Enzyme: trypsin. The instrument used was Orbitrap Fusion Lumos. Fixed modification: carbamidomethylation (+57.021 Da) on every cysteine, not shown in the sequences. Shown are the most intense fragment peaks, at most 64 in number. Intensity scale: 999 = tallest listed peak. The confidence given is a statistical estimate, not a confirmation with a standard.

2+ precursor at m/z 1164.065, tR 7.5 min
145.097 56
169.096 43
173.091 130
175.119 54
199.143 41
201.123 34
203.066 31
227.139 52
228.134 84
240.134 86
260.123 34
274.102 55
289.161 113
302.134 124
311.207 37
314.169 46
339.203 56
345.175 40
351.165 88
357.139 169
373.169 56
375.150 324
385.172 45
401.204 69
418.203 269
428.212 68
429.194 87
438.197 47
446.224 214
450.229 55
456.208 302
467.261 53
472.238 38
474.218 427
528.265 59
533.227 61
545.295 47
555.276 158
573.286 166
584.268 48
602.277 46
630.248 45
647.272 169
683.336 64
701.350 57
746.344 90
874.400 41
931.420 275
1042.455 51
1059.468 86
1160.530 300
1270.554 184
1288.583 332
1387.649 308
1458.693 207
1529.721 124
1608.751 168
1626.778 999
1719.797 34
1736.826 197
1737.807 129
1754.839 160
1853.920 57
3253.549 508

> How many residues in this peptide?
Residue count: 22.

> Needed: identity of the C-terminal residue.
That is arginine (R).

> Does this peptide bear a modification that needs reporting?
No modifications to list.

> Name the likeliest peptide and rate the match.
{"ATTDIAQPAAVQTQGQVNDENR": "near certain, 99%"}

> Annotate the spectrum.
175.119,y1
289.161,y2
418.203,y3
533.227,y4
647.272,y5
746.344,y6
874.400,y7
931.420,y8
1059.468,y9
1160.530,y10
1288.583,y11
1387.649,y12
1458.693,y13
1529.721,y14
1626.778,y15
1754.839,y16
173.091,b2
573.286,b6
701.350,b7
630.248,y5-NH3
1042.455,y9-NH3
1608.751,y15-H2O
1736.826,y16-H2O
1737.807,y16-NH3
555.276,b6-H2O
683.336,b7-H2O
145.097,a2
545.295,a6
169.096,int. PA
228.134,int. VQ
240.134,int. PAA
339.203,int. PAAV
401.204,int. TDIA
428.212,int. DIAQ
467.261,int. PAAVQ

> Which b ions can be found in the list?
b2, b6 and b7.

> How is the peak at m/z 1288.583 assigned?
The peak at m/z 1288.583 is the ion y11, which here means the last 11 residues (QTQGQVNDENR), charge 1+.